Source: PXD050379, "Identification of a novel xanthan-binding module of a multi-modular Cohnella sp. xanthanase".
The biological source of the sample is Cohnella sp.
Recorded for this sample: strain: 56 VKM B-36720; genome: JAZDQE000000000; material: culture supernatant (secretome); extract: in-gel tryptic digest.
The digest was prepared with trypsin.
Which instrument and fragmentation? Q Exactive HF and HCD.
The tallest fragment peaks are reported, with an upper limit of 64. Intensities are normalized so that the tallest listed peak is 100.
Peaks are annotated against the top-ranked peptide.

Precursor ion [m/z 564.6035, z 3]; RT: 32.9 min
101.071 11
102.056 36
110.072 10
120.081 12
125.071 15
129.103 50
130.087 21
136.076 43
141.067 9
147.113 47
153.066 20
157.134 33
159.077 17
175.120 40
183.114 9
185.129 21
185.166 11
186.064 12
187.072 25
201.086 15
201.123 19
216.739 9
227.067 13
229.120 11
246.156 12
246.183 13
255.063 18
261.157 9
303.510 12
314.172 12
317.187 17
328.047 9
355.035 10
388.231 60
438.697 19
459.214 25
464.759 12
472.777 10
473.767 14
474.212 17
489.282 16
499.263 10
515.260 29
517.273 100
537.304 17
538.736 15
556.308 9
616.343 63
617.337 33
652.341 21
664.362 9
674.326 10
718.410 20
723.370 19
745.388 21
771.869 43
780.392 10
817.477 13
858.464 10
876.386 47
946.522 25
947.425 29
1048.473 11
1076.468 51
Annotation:
y5 517.273
y6 616.343
y4 388.231
b10 1076.468
b8 876.386
imm. Y 136.076
y1 175.120
imm. E 102.056
b9 947.425
y7 745.388
b8++ 438.697
b9++ 474.212
b10++ 538.736
y2 246.156
a10 1048.473
y5-H2O 499.263
Potential peptides:
  YGRPDATN[Deamidated]AEVEAAAR, highly likely
Formula: C70H110N22O27; Theoretical neutral mass: 1690.7911 Da; Mass error: -1.4 ppm; Matched intensity: 41%; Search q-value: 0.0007; Source protein: ABC transporter ATP-binding protein (KB449_11325, A0ABT6TFE0); Measured neutral mass: 1690.789 Da